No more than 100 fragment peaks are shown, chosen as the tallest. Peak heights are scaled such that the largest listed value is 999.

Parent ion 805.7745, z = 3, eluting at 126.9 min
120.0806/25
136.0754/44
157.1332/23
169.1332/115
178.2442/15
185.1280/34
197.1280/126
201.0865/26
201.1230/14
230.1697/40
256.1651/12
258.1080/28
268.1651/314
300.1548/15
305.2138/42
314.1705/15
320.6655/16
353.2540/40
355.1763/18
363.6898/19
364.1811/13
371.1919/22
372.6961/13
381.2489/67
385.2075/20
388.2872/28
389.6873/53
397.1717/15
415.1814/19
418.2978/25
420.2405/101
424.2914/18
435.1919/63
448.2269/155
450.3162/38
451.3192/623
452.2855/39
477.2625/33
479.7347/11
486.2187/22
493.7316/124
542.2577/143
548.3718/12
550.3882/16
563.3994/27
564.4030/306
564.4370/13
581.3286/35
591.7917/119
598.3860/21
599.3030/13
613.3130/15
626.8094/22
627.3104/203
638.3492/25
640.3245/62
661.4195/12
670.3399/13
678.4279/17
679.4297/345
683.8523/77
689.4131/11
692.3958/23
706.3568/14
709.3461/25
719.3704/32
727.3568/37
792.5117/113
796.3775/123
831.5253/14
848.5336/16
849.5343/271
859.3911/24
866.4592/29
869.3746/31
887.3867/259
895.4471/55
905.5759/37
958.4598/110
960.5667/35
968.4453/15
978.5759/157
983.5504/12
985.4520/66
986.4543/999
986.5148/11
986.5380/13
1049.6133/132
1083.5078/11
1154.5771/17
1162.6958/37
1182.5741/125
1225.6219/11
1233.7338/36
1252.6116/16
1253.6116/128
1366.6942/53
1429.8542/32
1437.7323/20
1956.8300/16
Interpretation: [TMTpro]-N[Deamidated]GYSC[Carbamidomethyl]VPVALAEGLDIK[TMTpro]
Estimated confidence: 99%
Modified residues: a TMTpro tag on the N-terminus, deamidation on N1, carbamidomethylation on C5 and a TMTpro tag on K17 | Precursor mass error: +0.2 ppm | Share of listed intensity explained: 72% | Bond coverage: 16 of 16 | Source protein: Lysine-specific histone demethylase 1A (KDM1A, O60341) | Residues: 569-585 | Taxon: Homo sapiens | Neutral mass: 2414.302 Da | Residues the ladder does not order: none
Assigned peaks:
- y1, 451.3192
- y2, 564.4030
- y3, 679.4297
- y4, 792.5117
- y5, 849.5343
- y6, 978.5759
- y7, 1049.6133
- y8, 1162.6958
- y9, 1233.7338
- y11, 1429.8542
- b1, 420.2405
- b2, 477.2625
- b3, 640.3245
- b4, 727.3568
- b5, 887.3867
- b6, 986.4543
- b7, 1083.5078
- b8, 1182.5741
- b9, 1253.6116
- b10, 1366.6942
- b11, 1437.7323
- y3-H2O, 661.4195
- y5-H2O, 831.5253
- y6-H2O, 960.5667
- b4-H2O, 709.3461
- b5-H2O, 869.3746
- b6-H2O, 968.4453
- a5, 859.3911
- a6, 958.4598
- a8, 1154.5771
- a9, 1225.6219
- internal AL-CO, 157.1332
- internal VP-CO, 169.1332
- internal AL, 185.1280
- internal VP, 197.1280
- internal AE, 201.0865
- internal ALA, 256.1651
- internal AEG, 258.1080
- internal PVA, 268.1651
- internal EGL, 300.1548
- internal LAE, 314.1705
- internal LAEG, 371.1919
- internal PVAL, 381.2489
- internal ALAE, 385.2075
- internal EGLD, 415.1814
- internal PVALA, 452.2855
- internal PVALAE, 581.3286
- immonium Y, 136.0754
- tag ion, 305.2138

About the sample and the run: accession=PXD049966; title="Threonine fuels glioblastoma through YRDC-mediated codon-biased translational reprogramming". Sample organism: Homo sapiens. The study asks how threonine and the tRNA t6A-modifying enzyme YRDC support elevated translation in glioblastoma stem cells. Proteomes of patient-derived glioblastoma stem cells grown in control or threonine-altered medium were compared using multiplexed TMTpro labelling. Experimental condition: strain: GSC456; material: glioblastoma stem cells; health: glioblastoma; fraction: 04. Digestion of the proteins employed trypsin. Instrument: Orbitrap Fusion Lumos (fragmentation by HCD).